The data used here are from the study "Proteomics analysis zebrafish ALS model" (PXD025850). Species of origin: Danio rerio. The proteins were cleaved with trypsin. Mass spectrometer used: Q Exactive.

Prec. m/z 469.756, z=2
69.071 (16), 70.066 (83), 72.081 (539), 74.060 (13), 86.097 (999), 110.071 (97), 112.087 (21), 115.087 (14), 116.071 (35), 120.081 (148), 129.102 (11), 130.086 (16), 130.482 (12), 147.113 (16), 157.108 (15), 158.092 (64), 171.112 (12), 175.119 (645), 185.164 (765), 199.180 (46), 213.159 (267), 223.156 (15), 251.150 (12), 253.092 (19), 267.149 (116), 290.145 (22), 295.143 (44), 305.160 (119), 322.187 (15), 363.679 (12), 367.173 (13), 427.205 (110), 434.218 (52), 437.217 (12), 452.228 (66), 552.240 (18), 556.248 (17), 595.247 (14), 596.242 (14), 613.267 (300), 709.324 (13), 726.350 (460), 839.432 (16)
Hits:
1) VILGEHDR, 0.99
Explained intensity: 83%
Fragment annotation: 175.119 y1 | 290.145 y2 | 427.205 y3 | 556.248 y4 | 613.267 y5 | 726.350 y6 | 363.679 y6++ | 839.432 y7 | 213.159 b2 | 157.108 y1-H2O | 158.092 y1-NH3 | 596.242 y5-NH3 | 709.324 y6-NH3 | 185.164 a2 | 171.112 LG internal | 253.092 HD internal | 72.081 immonium V | 86.097 immonium L/I | 110.071 immonium H | 112.087 immonium R-NH3